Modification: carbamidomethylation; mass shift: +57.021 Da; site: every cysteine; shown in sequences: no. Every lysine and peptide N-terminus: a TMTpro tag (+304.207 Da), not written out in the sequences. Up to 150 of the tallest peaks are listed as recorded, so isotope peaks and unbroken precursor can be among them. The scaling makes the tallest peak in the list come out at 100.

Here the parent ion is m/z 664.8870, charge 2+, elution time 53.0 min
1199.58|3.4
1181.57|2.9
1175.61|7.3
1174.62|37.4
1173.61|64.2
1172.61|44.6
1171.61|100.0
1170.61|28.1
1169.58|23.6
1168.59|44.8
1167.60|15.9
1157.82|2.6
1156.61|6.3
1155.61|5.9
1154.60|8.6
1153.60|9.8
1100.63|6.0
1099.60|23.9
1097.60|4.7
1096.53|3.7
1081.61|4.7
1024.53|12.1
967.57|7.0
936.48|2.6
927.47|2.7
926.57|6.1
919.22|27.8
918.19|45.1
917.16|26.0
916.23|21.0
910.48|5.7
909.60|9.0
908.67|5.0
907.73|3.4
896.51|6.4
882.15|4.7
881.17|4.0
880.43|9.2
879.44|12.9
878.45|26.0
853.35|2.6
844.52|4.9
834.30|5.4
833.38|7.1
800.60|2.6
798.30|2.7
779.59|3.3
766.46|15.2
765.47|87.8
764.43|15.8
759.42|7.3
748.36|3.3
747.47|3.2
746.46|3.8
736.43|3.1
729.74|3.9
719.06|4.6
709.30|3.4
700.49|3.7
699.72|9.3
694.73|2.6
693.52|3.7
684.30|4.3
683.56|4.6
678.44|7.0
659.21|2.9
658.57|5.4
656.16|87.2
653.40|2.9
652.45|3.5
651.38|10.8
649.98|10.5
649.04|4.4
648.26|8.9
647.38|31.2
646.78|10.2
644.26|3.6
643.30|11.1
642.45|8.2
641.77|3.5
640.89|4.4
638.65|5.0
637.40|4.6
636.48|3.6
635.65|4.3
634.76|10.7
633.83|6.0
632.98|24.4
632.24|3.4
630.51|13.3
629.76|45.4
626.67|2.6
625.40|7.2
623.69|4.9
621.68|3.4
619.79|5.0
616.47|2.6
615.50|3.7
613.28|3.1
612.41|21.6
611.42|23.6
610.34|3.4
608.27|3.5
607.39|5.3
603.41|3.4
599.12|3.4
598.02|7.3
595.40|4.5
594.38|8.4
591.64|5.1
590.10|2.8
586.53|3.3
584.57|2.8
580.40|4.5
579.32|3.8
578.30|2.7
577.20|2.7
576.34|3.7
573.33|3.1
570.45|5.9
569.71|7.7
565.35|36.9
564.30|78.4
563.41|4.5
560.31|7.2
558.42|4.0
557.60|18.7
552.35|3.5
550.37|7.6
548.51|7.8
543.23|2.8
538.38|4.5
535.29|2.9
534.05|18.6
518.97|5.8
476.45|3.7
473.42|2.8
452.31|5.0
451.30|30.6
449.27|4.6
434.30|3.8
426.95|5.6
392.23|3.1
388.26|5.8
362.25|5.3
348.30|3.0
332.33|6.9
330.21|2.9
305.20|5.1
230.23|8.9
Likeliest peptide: GSDSLNK
Probability correct: 99%
PTMs: only the fixed ones | Chemical formula: C44[13C]14H99N11[15N]4O19 | Calculated mass: 1327.7593 Da | Mass error: +0.1 ppm | Matched intensity: 24% | From protein: Isoform 4 of Microtubule-associated protein 4 (MAP4, P27816-4) | Observed mass: 1327.759 Da | Order taken from the database: none
Peak identities: {"362.25": "b1", "434.30": "y1-NH3", "449.27": "b2", "451.30": "y1", "452.31": "y1 isotope", "564.30": "b3", "651.38": "b4", "652.45": "b4 isotope", "656.16": "precursor-H2O^2", "678.44": "y3", "746.46": "b5-H2O", "764.43": "b5", "765.47": "y4", "766.46": "y4 isotope", "878.45": "b6", "879.44": "b6 isotope", "967.57": "y6"}

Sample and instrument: Organism(s): Homo sapiens. Experimental condition: strain: HEK293; material: streptavidin pulldown of cell lysate; extract: biotinylated proteins (BASU proximity labelling, streptavidin enrichment); mixed conditions: ZIKV sfRNA-BoxB or control RNA motif, Zika virus or mock infection. The peptides come from proteins digested with trypsin. MS instrument: Q Exactive HF | fragmentation: CID. The fragment scans are low resolution (about ±0.5 m/z).